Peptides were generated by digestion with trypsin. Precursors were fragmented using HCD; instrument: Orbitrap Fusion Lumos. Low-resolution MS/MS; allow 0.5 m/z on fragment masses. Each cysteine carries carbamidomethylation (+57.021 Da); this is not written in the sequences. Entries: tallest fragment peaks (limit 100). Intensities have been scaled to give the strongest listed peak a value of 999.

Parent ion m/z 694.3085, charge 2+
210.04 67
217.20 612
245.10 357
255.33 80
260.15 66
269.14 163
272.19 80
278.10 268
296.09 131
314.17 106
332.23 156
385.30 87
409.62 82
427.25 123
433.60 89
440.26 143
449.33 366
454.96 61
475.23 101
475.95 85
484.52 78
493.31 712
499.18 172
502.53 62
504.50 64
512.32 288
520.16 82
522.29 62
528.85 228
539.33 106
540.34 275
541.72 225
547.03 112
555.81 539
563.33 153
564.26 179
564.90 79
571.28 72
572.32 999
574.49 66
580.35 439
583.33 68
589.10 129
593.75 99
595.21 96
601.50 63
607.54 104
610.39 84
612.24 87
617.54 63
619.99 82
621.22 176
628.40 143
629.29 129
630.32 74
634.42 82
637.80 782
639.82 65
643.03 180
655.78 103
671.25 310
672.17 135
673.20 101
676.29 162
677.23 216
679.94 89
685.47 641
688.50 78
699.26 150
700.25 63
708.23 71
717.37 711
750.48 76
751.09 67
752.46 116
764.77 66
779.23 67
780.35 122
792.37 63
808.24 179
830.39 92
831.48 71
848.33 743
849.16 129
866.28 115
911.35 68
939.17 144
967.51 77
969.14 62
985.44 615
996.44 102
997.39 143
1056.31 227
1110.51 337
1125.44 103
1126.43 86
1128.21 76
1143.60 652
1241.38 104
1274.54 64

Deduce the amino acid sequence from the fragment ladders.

The precursor m/z of 694.3085 at charge 2+ translates to a neutral mass of 1386.602 Da.

Series: y; read from: C-terminus; start: water plus a proton (19.018):
y2 278.10: +259.08 = a gap consistent with C(+57.02) + V, or K/Q + M
y4 449.33: +171.23 = a gap consistent with G + N
y5 580.35: +131.02 = M
y6 717.37: +137.02 = H
y7 848.33: +130.96 = M
y8 985.44: +137.11 = H
y9 1056.31: +70.87 = A
y10 1143.60: +87.29 = S
y11 1274.54: +130.94 = M
Delta mass, final y ion to intact peptide (MH+): 113.07 = L/I

Beginning at a proton (1.007), read the b ions from the N-terminus:
b2 245.10: +244.09 = a gap consistent with D + E, or F + P, or L/I + M, or M(+15.99) + P
b3 332.23: +87.13 = S
b5 540.34: +208.11 = a gap consistent with A + H
b6 671.25: +130.91 = M
b7 808.24: +136.99 = H
b9 996.44: +188.20 = a gap consistent with G + M, or S + T
b10 1110.51: +114.07 = N
b11 1241.38: +130.87 = M
Last b -> MH+ - H2O (whole peptide): 128.22 = K/Q

Across the two ladders, b 996.44 to the complement of y 449.33: 57.15 = G

Record: peptide LMSAHMHMGNMK, matched; mass 1386.603 Da, calculated. These steps cannot tell L from I or K from Q.

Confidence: 99%
Interpreted peaks: 572.32: y10++; 637.80: y11++; 848.33: y7+; 493.31: y8++; 717.37: y6+; 1143.60: y10+; 685.47: parent-H2O++; 985.44: y8+; 217.20: a2+; 555.81: b10++; 580.35: y5+; 449.33: y4+; 245.10: b2+; 1110.51: b10+; 671.25: b6+; 512.32: a5+; 540.34: b5+; 278.10: y2+; 528.85: y9++; 1056.31: y9+; 808.24: b7+; 332.23: b3+; 563.33: y5-NH3+ or y10-H2O++; 672.17: b6+ 13C; 849.16: y7+ 13C; 314.17: b3-H2O+; 1241.38: b11+; 996.44: b9+; 385.30: b4-H2O+; 967.51: y8-H2O+; 911.35: a8+; 260.15: y2-H2O+; 1274.54: y11+; 522.29: b5-H2O+